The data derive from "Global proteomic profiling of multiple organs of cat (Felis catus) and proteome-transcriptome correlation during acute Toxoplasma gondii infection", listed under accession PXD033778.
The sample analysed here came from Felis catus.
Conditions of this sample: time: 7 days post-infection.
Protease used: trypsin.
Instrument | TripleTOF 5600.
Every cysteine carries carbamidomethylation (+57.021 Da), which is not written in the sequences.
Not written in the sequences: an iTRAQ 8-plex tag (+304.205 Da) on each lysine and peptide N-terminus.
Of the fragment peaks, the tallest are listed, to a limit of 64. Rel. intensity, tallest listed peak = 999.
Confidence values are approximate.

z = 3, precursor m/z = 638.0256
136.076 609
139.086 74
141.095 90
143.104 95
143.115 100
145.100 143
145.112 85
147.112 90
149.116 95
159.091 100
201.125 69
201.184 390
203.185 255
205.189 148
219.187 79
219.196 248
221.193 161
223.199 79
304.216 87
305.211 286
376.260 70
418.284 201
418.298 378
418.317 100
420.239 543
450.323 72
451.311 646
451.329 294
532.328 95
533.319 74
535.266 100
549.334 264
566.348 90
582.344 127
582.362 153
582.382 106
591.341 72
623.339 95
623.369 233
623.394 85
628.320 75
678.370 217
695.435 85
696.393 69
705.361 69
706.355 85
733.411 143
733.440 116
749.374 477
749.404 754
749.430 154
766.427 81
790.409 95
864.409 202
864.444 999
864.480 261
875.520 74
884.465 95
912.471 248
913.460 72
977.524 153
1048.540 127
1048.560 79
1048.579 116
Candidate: LMEADIAIQGDK
Conf.: 99%
Other contenders: none in contention
Matched intensity: 36% | Protein match: Spectrin beta chain (SPTB, A0ABI8ABE0) | Taxon: Felis catus | Residues the ladder does not order: I8-Q9
Annotation:
136.076 609 none
139.086 74 none
141.095 90 none
143.104 95 none
143.115 100 none
145.100 143 none
145.112 85 none
147.112 90 none
149.116 95 none
159.091 100 none
201.125 69 none
201.184 390 none
203.185 255 none
205.189 148 none
219.187 79 none
219.196 248 none
221.193 161 none
223.199 79 none
304.216 87 none
305.211 286 intact tag
376.260 70 none
418.284 201 none
418.298 378 b1
418.317 100 none
420.239 543 none
450.323 72 none
451.311 646 y1
451.329 294 none
532.328 95 none
533.319 74 none
535.266 100 none
549.334 264 b2
566.348 90 y2
582.344 127 none
582.362 153 none
582.382 106 none
591.341 72 none
623.339 95 none
623.369 233 y3
623.394 85 none
628.320 75 none
678.370 217 b3
695.435 85 none
696.393 69 none
705.361 69 none
706.355 85 none
733.411 143 y4-18
733.440 116 none
749.374 477 none
749.404 754 b4
749.430 154 none
766.427 81 none
790.409 95 none
864.409 202 none
864.444 999 b5
864.480 261 none
875.520 74 none
884.465 95 none
912.471 248 none
913.460 72 none
977.524 153 b6
1048.540 127 none
1048.560 79 b7
1048.579 116 none